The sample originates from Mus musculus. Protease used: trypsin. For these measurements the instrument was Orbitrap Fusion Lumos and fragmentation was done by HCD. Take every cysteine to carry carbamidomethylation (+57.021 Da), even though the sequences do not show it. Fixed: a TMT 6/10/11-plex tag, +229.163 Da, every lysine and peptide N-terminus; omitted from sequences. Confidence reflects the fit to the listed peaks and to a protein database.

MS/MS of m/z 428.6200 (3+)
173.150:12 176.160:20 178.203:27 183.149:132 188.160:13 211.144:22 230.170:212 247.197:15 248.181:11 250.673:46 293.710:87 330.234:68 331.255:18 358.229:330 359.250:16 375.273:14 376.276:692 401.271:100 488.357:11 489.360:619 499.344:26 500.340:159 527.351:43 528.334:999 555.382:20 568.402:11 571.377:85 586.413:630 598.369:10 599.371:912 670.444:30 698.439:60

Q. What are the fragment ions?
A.
* 376.276 = y1
* 489.360 = y2
* 586.413 = y3
* 293.710 = y3^2
* 358.229 = b1
* 528.334 = b3
* 599.371 = b4
* 698.439 = b5
* 359.250 = y1-NH3
* 568.402 = y3-H2O
* 330.234 = a1
* 401.271 = a2
* 500.340 = a3
* 571.377 = a4
* 670.444 = a5
* 183.149 = int(PL-CO)
* 211.144 = int(PL)
* 230.170 = cleaved tag

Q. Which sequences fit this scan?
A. QAVAVPLK - confident

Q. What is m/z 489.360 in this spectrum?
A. m/z 489.360 is identified as y2, representing the last 2 residues (LK), charge 1+.

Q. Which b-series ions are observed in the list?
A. b1, b3, b4 and b5.

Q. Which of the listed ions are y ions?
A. y1, y2 and y3.